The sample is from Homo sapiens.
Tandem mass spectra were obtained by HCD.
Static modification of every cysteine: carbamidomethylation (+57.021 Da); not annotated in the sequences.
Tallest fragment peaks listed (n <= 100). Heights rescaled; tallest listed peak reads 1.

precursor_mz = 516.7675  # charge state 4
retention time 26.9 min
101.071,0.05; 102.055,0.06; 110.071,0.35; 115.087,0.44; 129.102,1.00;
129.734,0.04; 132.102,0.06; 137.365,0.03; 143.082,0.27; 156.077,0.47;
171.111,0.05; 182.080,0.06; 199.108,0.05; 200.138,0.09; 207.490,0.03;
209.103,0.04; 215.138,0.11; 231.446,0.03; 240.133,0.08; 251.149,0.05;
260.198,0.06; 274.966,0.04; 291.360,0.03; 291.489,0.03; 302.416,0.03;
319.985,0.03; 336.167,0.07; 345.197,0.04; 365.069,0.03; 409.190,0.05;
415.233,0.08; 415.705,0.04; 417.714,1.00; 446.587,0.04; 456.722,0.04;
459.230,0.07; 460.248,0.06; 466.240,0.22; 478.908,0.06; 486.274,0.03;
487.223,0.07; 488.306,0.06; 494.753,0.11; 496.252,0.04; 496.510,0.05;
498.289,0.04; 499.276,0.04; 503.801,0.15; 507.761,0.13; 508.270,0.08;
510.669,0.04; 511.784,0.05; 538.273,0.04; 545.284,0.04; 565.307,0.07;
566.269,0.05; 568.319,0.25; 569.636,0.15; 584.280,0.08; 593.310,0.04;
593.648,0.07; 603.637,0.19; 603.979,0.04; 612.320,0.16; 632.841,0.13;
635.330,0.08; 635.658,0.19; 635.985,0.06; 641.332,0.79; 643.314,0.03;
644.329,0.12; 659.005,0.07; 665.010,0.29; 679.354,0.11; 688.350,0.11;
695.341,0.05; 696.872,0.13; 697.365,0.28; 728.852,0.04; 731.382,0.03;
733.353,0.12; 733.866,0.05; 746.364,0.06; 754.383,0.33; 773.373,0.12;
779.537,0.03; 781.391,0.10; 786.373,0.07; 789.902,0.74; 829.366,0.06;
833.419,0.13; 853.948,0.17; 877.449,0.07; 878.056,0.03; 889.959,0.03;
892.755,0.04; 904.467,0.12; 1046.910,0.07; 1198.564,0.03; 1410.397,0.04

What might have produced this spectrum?
1) AASGAKADQEEQIHPRSRL	firm

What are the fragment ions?
132.102 y1, 503.801 y8++, 568.319 y9++, 632.841 y10++, 696.872 y11++, 754.383 y12++, 789.902 y13++, 853.948 y14++, 569.636 y14+++, 593.310 y15+++, 612.320 y16+++, 641.332 y17+++, 665.010 y18+++, 143.082 b2, 688.350 y11-NH3++, 781.391 y13-NH3++, 115.087 a2, 101.071 imm. Q, 102.055 imm. E, 110.071 imm. H, 593.648 y15+++ isotope

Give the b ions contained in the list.
b2.

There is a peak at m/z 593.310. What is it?
m/z 593.310 is labelled y15+++, which refers to the last 15 residues (AKADQEEQIHPRSRL), charge 3+.